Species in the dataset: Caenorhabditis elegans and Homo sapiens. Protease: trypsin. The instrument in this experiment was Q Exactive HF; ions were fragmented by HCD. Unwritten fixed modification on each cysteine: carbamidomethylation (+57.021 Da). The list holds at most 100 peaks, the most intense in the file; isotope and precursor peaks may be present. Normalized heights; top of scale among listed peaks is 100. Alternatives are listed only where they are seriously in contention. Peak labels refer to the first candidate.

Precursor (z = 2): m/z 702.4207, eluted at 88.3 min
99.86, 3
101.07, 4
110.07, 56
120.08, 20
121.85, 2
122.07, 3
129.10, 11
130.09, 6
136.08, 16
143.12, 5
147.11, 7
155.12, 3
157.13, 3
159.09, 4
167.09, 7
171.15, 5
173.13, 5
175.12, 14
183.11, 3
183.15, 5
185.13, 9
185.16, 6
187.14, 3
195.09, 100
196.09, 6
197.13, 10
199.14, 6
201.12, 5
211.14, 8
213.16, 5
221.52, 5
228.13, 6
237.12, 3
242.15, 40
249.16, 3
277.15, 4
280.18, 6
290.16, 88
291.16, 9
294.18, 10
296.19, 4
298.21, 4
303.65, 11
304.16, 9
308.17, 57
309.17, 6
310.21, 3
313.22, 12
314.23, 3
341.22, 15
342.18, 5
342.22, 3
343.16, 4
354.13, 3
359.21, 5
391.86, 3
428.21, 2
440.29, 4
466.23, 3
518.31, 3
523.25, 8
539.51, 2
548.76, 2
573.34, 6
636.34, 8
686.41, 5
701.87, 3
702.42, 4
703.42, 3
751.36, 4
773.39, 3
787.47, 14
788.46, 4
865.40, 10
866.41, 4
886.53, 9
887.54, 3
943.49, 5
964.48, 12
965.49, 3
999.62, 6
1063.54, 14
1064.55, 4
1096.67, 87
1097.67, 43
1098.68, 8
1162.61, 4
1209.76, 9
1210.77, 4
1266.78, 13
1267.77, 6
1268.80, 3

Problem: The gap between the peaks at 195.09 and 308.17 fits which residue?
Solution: For a gap of 113.08, the match is leucine or isoleucine (L/I), with residue mass 113.08.

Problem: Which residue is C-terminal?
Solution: Arginine (R)

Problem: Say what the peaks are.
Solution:
- y1 +R, 175.12
- y3 +PS, 359.21
- y5 +TL, 573.34
- y6 +L, 686.41
- y7 +T, 787.47
- y8 +V, 886.53
- y9 +L, 999.62
- y10 +P, 1096.67
- y11 +L, 1209.76
- y12 +G, 1266.78
- b2 +HG, 195.09
- b3 +L, 308.17
- b5 +PL, 518.31
- y3-NH3, 342.18
- b3-H2O, 290.16
- a2, 167.09
- a3, 280.18
- p^2, 702.42
- internal VT-CO, 173.13
- internal VT-H2O, 183.11
- internal LP-CO, 183.15
- internal LV-CO, 185.16
- internal VT, 201.12
- internal LP, 211.14
- internal LV, 213.16
- internal PLV, 310.21
- immonium H, 110.07
- b2 isotope, 196.09
- b3-H2O isotope, 291.16
- b3 isotope, 309.17
- y8 isotope, 887.54
- y10 isotope, 1097.67
- y10 2nd isotope, 1098.68
- y11 isotope, 1210.77
- y12 isotope, 1267.77

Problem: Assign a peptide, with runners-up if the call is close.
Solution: HGLPLVTLTLPSR
Match probability: 0.99

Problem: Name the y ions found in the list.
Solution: y1, y3, y5, y6, y7, y8, y9, y10, y11 and y12.

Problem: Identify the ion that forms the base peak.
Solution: Peak at m/z 195.09, assigned b2: the first 2 residues (HG), charge 1+.

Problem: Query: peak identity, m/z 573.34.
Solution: Peak m/z 573.34 -> y5: the last 5 residues (TLPSR), charge 1+.

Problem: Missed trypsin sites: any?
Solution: Count: 0.